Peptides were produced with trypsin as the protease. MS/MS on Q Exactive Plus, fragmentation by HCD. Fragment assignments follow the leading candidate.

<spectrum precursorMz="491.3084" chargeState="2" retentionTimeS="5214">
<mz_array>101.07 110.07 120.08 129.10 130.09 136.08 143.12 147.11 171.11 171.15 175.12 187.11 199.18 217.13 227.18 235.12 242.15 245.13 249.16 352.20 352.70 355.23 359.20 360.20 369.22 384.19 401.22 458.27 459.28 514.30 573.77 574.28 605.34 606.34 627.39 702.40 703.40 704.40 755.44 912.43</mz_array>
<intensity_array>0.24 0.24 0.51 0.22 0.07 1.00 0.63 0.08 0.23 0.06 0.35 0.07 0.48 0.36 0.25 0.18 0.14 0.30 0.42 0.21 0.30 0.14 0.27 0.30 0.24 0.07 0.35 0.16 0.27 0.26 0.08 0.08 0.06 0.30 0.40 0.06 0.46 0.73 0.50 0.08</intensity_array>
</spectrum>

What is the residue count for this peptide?
8 residues.

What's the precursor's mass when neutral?
Result 980.602 Da; calc: (m/z − 1.00728) × 2.

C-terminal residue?
It is arginine (R).

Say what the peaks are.
y1 +R: 175.12
y3 +PE: 401.22
y4 +L: 514.30
y5 +L: 627.39
y6 +Q: 755.44
b2 +IL: 227.18
b3 +Q: 355.23
y3-NH3: 384.19
y6-H2O++: 369.22
a2: 199.18
immonium Q: 101.07

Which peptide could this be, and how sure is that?
ILQLLPER
Match confidence: 0.99

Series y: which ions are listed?
y1, y3, y4, y5 and y6.

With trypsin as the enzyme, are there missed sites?
No site was missed.